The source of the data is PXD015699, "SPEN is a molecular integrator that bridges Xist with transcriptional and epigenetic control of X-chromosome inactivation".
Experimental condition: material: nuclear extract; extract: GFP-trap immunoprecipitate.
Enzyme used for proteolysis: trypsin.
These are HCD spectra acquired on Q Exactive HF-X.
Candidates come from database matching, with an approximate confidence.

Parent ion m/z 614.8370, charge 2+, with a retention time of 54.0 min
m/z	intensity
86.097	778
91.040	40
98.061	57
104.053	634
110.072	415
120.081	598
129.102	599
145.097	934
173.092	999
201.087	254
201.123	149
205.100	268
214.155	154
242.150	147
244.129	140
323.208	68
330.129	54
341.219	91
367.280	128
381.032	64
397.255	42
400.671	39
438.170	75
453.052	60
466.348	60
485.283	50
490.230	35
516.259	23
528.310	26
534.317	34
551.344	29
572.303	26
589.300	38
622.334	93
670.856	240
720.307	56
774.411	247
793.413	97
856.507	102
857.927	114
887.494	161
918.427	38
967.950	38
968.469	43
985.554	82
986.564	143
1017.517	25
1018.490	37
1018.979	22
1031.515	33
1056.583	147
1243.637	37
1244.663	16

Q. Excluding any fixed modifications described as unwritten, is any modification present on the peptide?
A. Yes. To be listed: a heavy SILAC label on K11.

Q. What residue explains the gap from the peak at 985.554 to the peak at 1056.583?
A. Delta = 71.029; match: alanine (A) (residue mass 71.037).

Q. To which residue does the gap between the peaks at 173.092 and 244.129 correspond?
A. Peak-to-peak difference 71.037; matches alanine (A), residue mass 71.037.

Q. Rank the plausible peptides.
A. TAAENEFVVLK[Label:13C(6)15N(2)]
Confidence: 0.99

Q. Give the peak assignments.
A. immonium L/I at 86.10; immonium F at 120.08; a_2 at 145.10; b_2 at 173.09; int(AE) at 201.09; b_3 at 244.13; y_3 at 367.28; y_4 at 466.35; int(NEFV) at 490.23; y_7 at 856.51; y_8 at 985.55; y_9 at 1056.58